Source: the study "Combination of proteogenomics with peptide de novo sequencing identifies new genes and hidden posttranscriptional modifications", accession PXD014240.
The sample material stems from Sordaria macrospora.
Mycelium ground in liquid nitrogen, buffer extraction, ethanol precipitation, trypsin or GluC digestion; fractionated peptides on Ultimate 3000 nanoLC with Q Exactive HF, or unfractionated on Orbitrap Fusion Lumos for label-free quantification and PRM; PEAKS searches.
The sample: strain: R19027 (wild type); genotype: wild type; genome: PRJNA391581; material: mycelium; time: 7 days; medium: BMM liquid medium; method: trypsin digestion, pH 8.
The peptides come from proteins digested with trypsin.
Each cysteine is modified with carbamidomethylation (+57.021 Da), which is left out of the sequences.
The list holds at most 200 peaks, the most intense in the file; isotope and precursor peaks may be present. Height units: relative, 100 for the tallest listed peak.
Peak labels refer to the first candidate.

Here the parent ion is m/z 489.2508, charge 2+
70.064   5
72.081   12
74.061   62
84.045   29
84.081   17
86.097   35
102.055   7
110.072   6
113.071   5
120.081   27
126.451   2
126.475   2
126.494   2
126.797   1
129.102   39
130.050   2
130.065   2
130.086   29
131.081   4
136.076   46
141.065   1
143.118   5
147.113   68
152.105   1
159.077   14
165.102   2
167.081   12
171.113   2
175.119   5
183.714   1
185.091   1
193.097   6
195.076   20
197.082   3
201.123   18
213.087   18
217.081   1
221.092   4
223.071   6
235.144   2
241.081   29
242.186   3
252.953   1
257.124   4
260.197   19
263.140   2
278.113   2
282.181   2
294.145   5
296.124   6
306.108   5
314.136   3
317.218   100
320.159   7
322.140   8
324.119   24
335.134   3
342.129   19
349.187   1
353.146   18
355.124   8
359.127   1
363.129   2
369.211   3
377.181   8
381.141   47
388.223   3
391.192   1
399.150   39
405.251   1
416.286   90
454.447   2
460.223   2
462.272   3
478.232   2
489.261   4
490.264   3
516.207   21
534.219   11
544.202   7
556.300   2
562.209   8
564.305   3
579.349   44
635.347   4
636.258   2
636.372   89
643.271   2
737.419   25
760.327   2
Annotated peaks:
72.08	V immonium
74.06	T immonium
84.05	a1
84.08	K-NH3 immonium
86.10	L/I immonium
102.06	E immonium
129.10	y1-H2O
130.09	y1-NH3
131.08	int(TG-CO)
136.08	Y immonium
141.07	int(TG-H2O)
143.12	int(GL-CO)
147.11	y1
159.08	int(TG)
171.11	int(GL)
193.10	int(GY-CO)
213.09	a2
221.09	int(GY)
223.07	b2-H2O
235.14	int(YV-CO)
241.08	b2
242.19	y2-H2O
260.20	y2
263.14	int(YV)
314.14	a3
317.22	y3
320.16	int(GYV)
322.14	int(TGY)
324.12	b3-H2O
342.13	b3
369.21	y7 2+
377.18	int(GYVG)
381.14	b4-H2O
399.15	b4
416.29	y4
534.22	a5
544.20	b5-H2O
562.21	b5
579.35	y5
636.37	y6
643.27	b6-H2O
737.42	y7
Call: [Gln->pyro-Glu]-QETGYVGLK
Confidence: secure, 99%
Mods: cyclisation to pyroglutamate on the N-terminus | Elemental formula: C44H68N10O15 | Mass error: +0.5 ppm | Matched intensity: 81% | Bonds covered: 7 of 8 | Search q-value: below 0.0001 | Source protein: ubiquitinyl hydrolase 1 (SMACR_02643, A0A8S9A397) | Taxon: Sordaria macrospora